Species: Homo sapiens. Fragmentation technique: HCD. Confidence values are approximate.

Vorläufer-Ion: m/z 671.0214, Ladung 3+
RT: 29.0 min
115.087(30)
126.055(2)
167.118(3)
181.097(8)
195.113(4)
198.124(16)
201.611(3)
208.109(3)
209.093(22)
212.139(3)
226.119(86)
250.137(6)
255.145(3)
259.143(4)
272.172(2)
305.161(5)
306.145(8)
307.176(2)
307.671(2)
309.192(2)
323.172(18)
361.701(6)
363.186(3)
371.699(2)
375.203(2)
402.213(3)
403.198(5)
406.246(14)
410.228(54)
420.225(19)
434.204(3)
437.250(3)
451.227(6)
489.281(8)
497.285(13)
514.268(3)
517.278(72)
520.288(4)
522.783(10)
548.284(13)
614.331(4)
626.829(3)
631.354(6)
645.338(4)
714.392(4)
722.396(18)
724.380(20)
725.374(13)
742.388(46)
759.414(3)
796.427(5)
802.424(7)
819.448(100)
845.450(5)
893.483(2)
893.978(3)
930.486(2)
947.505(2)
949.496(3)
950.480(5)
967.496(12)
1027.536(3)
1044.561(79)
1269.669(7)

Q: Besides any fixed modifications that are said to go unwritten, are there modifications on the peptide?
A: Negative.

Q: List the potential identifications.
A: QPPPPPQPQPQPPQPQPR [0.98]

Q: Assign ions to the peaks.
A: y2 at 272.172, y4 at 497.285, y6 at 722.396, y6++ at 361.701, y7 at 819.448, y7++ at 410.228, y8 at 947.505, y9 at 1044.561, y9++ at 522.783, y11 at 1269.669, y14++ at 796.427, b2 at 226.119, b3 at 323.172, b4 at 420.225, b5 at 517.278, b6 at 614.331, b7 at 742.388, b9 at 967.496, y2-NH3 at 255.145, y7-NH3 at 802.424, y8-NH3 at 930.486, y9-NH3 at 1027.536, y9-NH3++ at 514.268, y11-NH3++ at 626.829, b2-H2O at 208.109, b2-NH3 at 209.093, b3-H2O at 305.161, b3-NH3 at 306.145, b4-H2O at 402.213, b4-NH3 at 403.198, b7-H2O at 724.380, b9-H2O at 949.496, b9-NH3 at 950.480, a2 at 198.124, a5 at 489.281, a7 at 714.392, PP-CO internal at 167.118, PP internal at 195.113, PQPQ internal at 451.227, PPQPQ internal at 548.284, PPPQPQ internal at 645.338